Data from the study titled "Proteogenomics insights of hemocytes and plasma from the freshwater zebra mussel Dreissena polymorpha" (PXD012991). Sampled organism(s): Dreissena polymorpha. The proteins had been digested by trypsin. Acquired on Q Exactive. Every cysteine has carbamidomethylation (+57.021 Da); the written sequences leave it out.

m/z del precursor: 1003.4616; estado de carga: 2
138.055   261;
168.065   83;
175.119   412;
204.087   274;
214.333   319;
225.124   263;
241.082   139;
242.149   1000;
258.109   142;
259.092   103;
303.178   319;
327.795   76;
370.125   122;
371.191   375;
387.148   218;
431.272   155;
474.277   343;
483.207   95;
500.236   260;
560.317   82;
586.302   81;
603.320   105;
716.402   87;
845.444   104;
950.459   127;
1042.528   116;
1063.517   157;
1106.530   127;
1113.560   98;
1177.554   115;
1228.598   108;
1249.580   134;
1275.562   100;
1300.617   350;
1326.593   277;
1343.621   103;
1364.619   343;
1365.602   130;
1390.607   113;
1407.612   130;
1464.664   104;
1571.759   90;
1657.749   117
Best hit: LQEEVDDANM[+15.9949]ELEK[+43.0058]QR, probability 90%
Modifications: oxidation on M10 and carbamylation on K14
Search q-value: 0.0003
From protein: Myosin motor domain-containing protein (DPMN_026642, A0A9D4RDQ0)
Location: 1318-1333
Protein's organism: Dreissena polymorpha
Interpreted peaks: y1+ 175.119 | b2-NH3+ 225.124 | internal EE-H2O 241.082 | b2+ 242.149 | internal QE 258.109 | internal EE 259.092 | y2+ 303.178 | b3+ 371.191 | internal QEE 387.148 | y3+ 474.277 | b4-NH3+ 483.207 | b4+ 500.236 | y4-NH3+ 586.302 | y4+ 603.320 | y5+ 716.402 | y6+ 845.444 | y8-CH4SO+ 1042.528 | y8+ 1106.530 | y9-CH4SO+ 1113.560 | y9+ 1177.554 | y10-NH3+ 1275.562 | y11-CH4SO+ 1343.621 | y11+ 1407.612